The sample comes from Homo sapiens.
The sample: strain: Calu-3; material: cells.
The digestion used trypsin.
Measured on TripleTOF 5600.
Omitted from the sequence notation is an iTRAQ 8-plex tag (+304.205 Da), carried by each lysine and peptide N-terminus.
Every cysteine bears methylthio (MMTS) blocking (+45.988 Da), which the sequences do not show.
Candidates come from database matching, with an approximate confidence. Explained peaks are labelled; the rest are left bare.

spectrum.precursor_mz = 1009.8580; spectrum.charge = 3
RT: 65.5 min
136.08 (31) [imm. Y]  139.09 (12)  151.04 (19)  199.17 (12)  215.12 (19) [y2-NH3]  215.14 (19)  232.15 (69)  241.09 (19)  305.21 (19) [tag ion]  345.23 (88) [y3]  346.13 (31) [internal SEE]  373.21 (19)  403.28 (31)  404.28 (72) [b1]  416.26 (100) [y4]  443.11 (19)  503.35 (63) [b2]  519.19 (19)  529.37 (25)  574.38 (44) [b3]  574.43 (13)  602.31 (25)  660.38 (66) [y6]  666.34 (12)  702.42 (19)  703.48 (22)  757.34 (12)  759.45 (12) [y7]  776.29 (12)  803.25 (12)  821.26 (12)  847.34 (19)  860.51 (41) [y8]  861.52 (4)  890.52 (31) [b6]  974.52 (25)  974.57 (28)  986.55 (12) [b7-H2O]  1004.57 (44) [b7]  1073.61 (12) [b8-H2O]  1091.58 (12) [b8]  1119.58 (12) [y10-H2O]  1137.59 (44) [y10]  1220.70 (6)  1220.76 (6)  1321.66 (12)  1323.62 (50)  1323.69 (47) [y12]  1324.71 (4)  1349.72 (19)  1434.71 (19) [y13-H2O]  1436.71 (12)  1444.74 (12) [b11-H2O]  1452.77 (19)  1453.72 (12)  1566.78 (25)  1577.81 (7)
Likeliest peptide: VVAQSTNSEEIIEGEYNTVMLAIGR
Posterior probability: 99%
Mods: only the fixed ones
Molecular formula: C123[13C]7H215N34[15N]O45S
Precursor error: -0.5 ppm
Explained intensity: 56%
Cleavages seen: 13 of 24
Taxon: Homo sapiens